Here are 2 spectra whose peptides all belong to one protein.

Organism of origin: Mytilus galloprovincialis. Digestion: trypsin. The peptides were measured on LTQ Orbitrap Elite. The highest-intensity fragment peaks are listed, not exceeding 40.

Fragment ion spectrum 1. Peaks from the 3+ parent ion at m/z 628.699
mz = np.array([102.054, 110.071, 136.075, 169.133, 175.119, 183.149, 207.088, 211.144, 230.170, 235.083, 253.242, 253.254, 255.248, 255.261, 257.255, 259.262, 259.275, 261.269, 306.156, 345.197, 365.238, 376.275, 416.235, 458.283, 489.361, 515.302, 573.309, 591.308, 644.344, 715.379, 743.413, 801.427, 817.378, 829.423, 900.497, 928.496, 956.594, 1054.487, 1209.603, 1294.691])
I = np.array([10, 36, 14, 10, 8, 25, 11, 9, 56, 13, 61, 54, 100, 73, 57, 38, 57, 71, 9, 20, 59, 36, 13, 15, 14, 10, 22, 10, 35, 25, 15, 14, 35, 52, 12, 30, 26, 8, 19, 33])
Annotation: 376.28 = y1, 489.36 = y2, 956.59 = y6, 416.24 = b2, 515.30 = b3, 644.34 = b4, 715.38 = b5, 829.42 = b6, 928.50 = b7, 801.43 = a6, 900.50 = a7, 102.05 = immonium E, 230.17 = cleaved tag
ID: [TMT6plex]-GEVEANVPLEQIK[TMT6plex] [secure, 99%]

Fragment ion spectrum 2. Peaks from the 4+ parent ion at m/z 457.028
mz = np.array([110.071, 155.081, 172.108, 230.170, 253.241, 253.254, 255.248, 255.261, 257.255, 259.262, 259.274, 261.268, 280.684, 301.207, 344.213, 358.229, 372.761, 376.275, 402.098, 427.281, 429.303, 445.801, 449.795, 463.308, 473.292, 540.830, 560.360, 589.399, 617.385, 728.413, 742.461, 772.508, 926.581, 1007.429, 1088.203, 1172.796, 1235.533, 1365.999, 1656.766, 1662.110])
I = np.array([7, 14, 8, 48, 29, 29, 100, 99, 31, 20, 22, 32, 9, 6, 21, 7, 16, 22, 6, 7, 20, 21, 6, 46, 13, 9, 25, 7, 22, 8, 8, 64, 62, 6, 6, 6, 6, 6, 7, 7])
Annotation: 376.28 = y1, 463.31 = y2, 560.36 = y3, 280.68 = y3++, 617.39 = y4, 301.21 = b1, 358.23 = b2, 772.51 = b4, 926.58 = b6, 540.83 = b8++, 728.41 = y5-NH3, 230.17 = cleaved tag
ID: [TMT6plex]-AGGK[TMT6plex]PGPGQGPSK[TMT6plex] [secure, 99%]

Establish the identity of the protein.
Uncharacterized protein (MGAL_10B055462, A0A8B6GZE3).

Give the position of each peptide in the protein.
AGGKPGPGQGPSK (330-342), GEVEANVPLEQIK (398-410).

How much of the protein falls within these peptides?
26 out of 597 residues (4%).